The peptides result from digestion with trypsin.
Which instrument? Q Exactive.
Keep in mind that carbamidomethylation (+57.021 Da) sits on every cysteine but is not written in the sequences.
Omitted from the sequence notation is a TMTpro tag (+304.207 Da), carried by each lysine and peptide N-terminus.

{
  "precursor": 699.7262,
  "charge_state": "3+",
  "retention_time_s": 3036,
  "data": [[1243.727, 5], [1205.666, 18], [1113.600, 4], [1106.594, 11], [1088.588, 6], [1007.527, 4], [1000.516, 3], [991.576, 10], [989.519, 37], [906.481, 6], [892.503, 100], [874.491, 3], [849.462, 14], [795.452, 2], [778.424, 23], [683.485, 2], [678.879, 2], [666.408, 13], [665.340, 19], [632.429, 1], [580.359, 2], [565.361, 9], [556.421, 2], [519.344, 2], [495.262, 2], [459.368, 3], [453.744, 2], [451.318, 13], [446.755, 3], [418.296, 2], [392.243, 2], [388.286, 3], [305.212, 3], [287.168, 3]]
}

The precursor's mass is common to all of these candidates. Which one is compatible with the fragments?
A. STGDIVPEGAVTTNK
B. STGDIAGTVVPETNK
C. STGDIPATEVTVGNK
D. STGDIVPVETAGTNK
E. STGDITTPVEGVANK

STGDIAGTVVPETNK, listed as B. b and y ion matches: 6 for A, 15 for B, 5 for C, 6 for D and 5 for E.

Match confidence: almost certain, 99%
Fragment matches:
305.212 cleaved tag
392.243 b1
446.755 y5^2
451.318 y1
565.361 y2
665.340 b4
666.408 y3
778.424 b5
795.452 y4
849.462 b6
874.491 y5-H2O
892.503 y5
906.481 b7
989.519 b8-H2O
991.576 y6
1007.527 b8
1088.588 b9-H2O
1106.594 b9
1205.666 b10